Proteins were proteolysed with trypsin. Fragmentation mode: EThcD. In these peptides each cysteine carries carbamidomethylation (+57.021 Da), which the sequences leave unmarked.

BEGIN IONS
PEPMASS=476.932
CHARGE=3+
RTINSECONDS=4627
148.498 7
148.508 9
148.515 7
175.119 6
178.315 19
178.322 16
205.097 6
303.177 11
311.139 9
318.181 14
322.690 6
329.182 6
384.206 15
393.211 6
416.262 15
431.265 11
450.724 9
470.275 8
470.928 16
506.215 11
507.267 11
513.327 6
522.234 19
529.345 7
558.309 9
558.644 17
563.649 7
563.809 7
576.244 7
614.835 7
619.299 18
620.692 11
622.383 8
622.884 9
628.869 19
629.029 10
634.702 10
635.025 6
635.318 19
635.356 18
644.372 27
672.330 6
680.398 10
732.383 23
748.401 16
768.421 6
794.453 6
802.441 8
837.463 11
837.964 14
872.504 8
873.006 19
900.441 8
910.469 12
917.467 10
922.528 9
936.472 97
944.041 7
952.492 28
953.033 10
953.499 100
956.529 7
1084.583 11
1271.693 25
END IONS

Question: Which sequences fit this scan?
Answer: SIQQQSLDLLQR, 0.99

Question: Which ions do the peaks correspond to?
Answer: 644.37: y5 | 1271.69: c11 | 470.93: parent-18(3+) | 416.26: y3 | 1084.58: z9 | 303.18: y2 | 917.47: c8 | 900.44: b8 | 802.44: c7 | 529.35: y4 | 614.84: y10(2+) | 956.53: z8 | 322.69: y5(2+) | 672.33: b6 | 329.18: b3 | 175.12: y1 | 513.33: z4
Apparently also in the isolation window: FGLLEMSR [z=2] - 205.10: b2 | 318.18: b3 | 431.27: b4 | 522.23: y4 | 635.32: y5 | 748.40: y6